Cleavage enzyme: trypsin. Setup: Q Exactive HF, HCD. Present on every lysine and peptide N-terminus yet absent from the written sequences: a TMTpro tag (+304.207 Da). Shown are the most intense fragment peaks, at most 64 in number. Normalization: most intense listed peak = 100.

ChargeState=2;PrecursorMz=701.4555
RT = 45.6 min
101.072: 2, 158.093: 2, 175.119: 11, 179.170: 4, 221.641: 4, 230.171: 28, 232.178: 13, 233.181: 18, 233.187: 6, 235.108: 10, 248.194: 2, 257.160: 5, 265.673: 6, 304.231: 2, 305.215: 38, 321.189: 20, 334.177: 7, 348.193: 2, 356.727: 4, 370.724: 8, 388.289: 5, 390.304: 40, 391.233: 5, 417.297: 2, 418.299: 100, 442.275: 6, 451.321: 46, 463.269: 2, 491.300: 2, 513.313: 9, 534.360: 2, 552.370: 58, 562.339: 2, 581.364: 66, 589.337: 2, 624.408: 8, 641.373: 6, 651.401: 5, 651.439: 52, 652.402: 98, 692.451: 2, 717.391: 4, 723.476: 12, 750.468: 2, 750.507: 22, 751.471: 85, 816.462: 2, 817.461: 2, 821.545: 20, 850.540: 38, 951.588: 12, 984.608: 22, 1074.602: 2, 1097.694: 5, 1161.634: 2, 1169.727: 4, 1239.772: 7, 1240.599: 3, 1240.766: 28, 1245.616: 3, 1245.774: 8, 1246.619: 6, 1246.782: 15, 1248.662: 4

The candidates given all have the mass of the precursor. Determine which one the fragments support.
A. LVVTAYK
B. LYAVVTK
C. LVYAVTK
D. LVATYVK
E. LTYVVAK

(B)

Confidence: very high, 99%
Marked peaks: 235.108 internal YA, 305.215 whole tag, 334.177 internal YAV, 390.304 a1, 418.299 b1, 451.321 y1, 534.360 y2-H2O, 552.370 y2, 581.364 b2, 624.408 a3, 651.439 y3, 652.402 b3, 692.451 p-H2O(2+), 723.476 a4, 750.507 y4, 751.471 b4, 821.545 y5, 850.540 b5, 951.588 b6, 984.608 y6